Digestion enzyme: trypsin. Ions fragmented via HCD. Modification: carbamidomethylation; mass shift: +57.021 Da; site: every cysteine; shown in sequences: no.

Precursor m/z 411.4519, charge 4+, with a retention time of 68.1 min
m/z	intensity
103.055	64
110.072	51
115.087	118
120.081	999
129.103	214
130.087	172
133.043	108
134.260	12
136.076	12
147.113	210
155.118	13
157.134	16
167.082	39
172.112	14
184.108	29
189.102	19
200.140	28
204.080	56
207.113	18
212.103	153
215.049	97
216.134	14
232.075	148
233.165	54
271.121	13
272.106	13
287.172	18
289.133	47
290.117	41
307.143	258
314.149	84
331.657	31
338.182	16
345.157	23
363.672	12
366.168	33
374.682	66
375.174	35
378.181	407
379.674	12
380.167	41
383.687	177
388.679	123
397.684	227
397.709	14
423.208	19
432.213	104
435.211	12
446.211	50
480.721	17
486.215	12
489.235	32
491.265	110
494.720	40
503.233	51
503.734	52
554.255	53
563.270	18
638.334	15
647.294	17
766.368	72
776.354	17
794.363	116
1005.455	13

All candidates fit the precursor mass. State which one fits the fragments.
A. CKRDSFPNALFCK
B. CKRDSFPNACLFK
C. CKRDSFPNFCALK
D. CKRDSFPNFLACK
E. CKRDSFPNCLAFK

D
Ion types: b and y; matched: 10 for A, 9 for B, 10 for C, 12 for D and 9 for E.

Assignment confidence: near certain
Explained peaks: 120.081 = Imm-F; 129.103 = y1-H2O; 130.087 = y1-NH3; 133.043 = a1; 147.113 = y1; 184.108 = int(PN-CO); 204.080 = int(AC-CO); 212.103 = int(PN); 232.075 = int(AC); 271.121 = b2-H2O; 272.106 = b2-NH3; 289.133 = b2; 290.117 = y2-NH3; 307.143 = y2; 345.157 = int(LAC); 378.181 = y3; 388.679 = b6-H2O 2+; 397.684 = b6 2+; 446.211 = b7 2+; 491.265 = y4; 494.720 = b8-NH3 2+; 503.233 = b8 2+; 503.734 = b8 2+ 13C; 638.334 = y5; 647.294 = b5; 766.368 = a6; 776.354 = b6-H2O; 794.363 = b6; 1005.455 = b8